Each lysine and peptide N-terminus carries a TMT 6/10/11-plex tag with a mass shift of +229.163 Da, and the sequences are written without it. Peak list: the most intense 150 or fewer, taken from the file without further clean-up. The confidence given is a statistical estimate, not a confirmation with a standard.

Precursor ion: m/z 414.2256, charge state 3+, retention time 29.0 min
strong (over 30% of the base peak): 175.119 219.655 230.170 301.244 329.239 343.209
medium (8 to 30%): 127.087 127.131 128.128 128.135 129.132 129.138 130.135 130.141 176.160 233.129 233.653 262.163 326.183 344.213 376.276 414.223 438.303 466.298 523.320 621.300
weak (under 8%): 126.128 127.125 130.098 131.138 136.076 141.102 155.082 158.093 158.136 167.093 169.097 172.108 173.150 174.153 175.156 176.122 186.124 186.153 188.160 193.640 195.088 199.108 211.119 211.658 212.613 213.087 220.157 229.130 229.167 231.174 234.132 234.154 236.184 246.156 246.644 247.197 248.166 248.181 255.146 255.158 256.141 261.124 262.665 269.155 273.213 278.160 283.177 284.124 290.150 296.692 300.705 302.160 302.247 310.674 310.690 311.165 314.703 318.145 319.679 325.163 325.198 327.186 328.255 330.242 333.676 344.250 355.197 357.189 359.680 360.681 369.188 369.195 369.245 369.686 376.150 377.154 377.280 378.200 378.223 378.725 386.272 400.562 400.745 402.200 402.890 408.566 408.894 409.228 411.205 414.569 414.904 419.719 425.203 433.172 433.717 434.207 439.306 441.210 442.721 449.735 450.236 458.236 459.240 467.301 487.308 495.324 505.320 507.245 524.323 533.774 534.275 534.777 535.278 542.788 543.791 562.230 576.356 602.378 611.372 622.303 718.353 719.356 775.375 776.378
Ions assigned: reporter = 126.128 | int GP-CO = 127.087 | reporter = 127.125 | reporter = 127.131 | reporter = 128.128 | reporter = 128.135 | reporter = 129.132 | reporter = 129.138 | reporter = 130.135 | reporter = 130.141 | reporter = 131.138 | Y immonium = 136.076 | int PA-CO = 141.102 | int GP = 155.082 | y1-NH3 = 158.093 | int HG-CO = 167.093 | int PA = 169.097 | y3++ = 172.108 | y1 = 175.119 | y1 iso1 = 176.122 | int HG = 195.088 | int DP = 213.087 | y2-NH3 = 229.130 | whole tag = 230.170 | whole tag iso1 = 231.174 | int PY-CO = 233.129 | b2++ = 233.653 | int PY-CO iso1 = 234.132 | b2++ iso1 = 234.154 | y2 = 246.156 | int PY = 261.124 | b3++ = 262.163 | b3++ iso1 = 262.665 | int DPA = 284.124 | a1 = 301.244 | a1 iso1 = 302.247 | b4++ = 310.690 | int GPY = 318.145 | y3-H2O = 325.198 | y3-NH3 = 326.183 | y3-NH3 iso1 = 327.186 | b1 = 329.239 | b1 iso1 = 330.242 | y3 = 343.209 | y3 iso1 = 344.213 | y6++ = 359.680 | int PYD = 376.150 | int PYD iso1 = 377.154 | precursor+++ = 414.223 | int GPYD = 433.172 | a2 = 438.303 | a2 iso1 = 439.306 | y4-NH3 = 441.210 | b6++ = 449.735 | b6++ iso1 = 450.236 | y4 = 458.236 | y4 iso1 = 459.240 | b2 = 466.298 | b2 iso1 = 467.301 | a3 = 495.324 | b3 = 523.320 | b3 iso1 = 524.323 | b8++ = 533.774 | y5 = 621.300 | y5 iso1 = 622.303 | y6 = 718.353 | y6 iso1 = 719.356 | y7 = 775.375 | y7 iso1 = 776.378
ID: VHGPYDPAR, probability 0.99
Mods: only the fixed ones | Formula: C53[13C]4H86N15[15N]O15 | Error: -1.1 ppm | Intensity explained: 76% | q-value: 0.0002 | Order not fixed by the main ion series: none

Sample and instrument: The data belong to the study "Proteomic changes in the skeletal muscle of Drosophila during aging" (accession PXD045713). The sample was sourced from Drosophila melanogaster. Experimental condition: run type: fraction series; strain: w1118; material: thorax (skeletal muscle), male; mixed conditions: age 1 week and 8 weeks; fraction: 15. The digestion used trypsin. For these measurements the instrument was Orbitrap Fusion and fragmentation was done by HCD.